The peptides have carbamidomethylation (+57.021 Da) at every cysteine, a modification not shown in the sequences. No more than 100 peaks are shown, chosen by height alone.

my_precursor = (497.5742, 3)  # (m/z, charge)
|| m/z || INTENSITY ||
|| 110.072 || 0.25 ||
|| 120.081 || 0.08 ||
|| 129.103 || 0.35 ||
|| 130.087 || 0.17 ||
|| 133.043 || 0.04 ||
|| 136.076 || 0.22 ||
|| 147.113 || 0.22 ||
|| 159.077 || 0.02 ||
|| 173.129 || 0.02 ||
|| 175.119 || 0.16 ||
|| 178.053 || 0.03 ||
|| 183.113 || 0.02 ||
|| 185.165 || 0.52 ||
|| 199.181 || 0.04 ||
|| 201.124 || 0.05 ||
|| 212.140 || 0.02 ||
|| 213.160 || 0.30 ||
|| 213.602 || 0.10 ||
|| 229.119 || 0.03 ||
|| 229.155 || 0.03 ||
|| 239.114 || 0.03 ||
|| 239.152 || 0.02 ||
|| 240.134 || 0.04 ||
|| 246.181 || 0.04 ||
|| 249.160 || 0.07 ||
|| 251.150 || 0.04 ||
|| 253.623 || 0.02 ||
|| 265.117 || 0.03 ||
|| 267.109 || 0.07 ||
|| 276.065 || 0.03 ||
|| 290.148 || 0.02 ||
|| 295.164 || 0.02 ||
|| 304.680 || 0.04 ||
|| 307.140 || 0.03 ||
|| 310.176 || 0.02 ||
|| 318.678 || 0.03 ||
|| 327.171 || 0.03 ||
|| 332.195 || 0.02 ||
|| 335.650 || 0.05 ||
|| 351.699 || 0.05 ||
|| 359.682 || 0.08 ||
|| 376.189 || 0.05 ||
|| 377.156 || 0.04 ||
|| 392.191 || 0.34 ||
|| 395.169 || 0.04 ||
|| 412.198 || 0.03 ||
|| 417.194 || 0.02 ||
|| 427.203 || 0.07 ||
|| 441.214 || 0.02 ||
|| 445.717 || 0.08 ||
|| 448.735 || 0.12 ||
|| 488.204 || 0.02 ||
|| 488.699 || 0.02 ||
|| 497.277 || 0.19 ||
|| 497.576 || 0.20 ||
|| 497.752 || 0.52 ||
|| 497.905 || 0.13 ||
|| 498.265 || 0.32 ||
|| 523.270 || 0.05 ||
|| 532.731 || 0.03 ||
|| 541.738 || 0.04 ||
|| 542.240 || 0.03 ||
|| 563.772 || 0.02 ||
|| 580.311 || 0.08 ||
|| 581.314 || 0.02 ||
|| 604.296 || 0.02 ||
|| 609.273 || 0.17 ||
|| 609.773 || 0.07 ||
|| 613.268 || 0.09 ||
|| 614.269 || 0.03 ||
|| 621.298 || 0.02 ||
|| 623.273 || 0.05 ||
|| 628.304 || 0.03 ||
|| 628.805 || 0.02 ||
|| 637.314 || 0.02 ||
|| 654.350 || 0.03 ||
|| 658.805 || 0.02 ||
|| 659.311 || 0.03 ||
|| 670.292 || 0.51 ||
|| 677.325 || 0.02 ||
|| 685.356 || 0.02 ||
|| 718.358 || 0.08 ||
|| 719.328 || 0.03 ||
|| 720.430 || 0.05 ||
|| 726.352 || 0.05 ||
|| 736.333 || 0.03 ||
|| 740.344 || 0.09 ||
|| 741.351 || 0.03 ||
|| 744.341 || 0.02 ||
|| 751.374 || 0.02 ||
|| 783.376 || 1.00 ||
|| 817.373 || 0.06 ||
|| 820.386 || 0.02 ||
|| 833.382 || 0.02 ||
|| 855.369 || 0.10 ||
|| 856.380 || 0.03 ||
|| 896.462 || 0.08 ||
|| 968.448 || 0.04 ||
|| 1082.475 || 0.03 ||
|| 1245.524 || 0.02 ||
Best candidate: HEQKIDCGGGYVK
Est. probability: 99%
Formula: C63H99N19O21S; Error: +1.6 ppm; Explained intensity: 28%; Bond coverage: 10 of 12; Precursor neutral mass: 1489.701 Da
Fragment annotation: 110.072: H immonium, 129.103: y1-H2O, 130.087: y1-NH3, 133.043: C(cam) immonium, 136.076: Y immonium, 147.113: y1, 229.155: y2-NH3, 239.114: a2, 246.181: y2, 253.623: b4-NH3^2, 267.109: b2, 318.678: b5^2, 376.189: b6^2, 377.156: b3-H2O, 395.169: b3, 497.576: prec^3, 523.270: b4, 532.731: b10-H2O^2, 541.738: b10^2, 542.240: b10^2 13C, 580.311: y6, 581.314: y6 13C, 604.296: y11-NH3^2, 623.273: b11^2, 677.325: y12^2, 740.344: y7, 741.351: y7 13C, 751.374: b6, 855.369: y8, 856.380: y8 13C, 968.448: y9, 1082.475: b10, 1245.524: b11

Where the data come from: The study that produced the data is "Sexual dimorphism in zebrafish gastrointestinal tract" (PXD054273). The material is from Danio rerio. Sample conditions: material: gastrointestinal tract. Proteins were proteolysed with trypsin. Fragmentation: HCD; instrument: Q Exactive HF.